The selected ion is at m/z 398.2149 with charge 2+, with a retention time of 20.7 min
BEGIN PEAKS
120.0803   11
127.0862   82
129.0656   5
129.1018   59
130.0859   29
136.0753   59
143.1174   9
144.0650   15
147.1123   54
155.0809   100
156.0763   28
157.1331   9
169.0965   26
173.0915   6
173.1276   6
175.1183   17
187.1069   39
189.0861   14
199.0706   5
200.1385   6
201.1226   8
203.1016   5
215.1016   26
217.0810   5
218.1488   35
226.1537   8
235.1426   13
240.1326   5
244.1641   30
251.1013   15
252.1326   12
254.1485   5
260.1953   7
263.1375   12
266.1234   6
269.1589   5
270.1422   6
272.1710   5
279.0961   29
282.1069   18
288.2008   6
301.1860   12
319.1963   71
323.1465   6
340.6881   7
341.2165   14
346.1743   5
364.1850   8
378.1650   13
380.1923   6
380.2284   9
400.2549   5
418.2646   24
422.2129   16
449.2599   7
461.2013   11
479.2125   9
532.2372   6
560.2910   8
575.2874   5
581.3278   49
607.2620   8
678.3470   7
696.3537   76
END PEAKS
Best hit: VDYVTAK
Estimated probability: 99%
Formula: C36H58N8O12
Calculated monoisotopic mass: 794.4174 Da
Precursor mass error: -2.7 ppm
Backbone bonds with an ion: 6 of 6
Protein: Nebulin (Neb, A0A571BF58)
Location: 4887-4893
Protein's organism: Mus musculus
Residues whose order the peaks leave open: none
Labelled peaks: 129.1018 (y1-H2O) | 130.0859 (y1-NH3) | 136.0753 (immonium Y) | 147.1123 (y1) | 155.0809 (int(TA-H2O)) | 173.0915 (int(TA)) | 187.1069 (a2) | 200.1385 (y2-H2O) | 201.1226 (y2-NH3) | 215.1016 (b2) | 218.1488 (y2) | 235.1426 (int(YV-CO)) | 251.1013 (int(DY-CO)) | 263.1375 (int(YV)) | 279.0961 (int(DY)) | 301.1860 (y3-H2O) | 319.1963 (y3) | 346.1743 (int(YVT-H2O)) | 364.1850 (int(YVT)) | 378.1650 (b3) | 400.2549 (y4-H2O) | 418.2646 (y4) | 479.2125 (int(DYVT)) | 581.3278 (y5) | 678.3470 (y6-H2O) | 696.3537 (y6)

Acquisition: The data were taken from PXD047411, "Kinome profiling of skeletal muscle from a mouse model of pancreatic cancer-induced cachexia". Taxon: Mus musculus. Recorded for this sample: strain: C57BL/6J; material: quadriceps muscle; extract: multiplexed kinase inhibitor bead enrichment. Proteins were digested with trypsin. The fragmentation method was HCD, and the measurements were made on Q Exactive HF.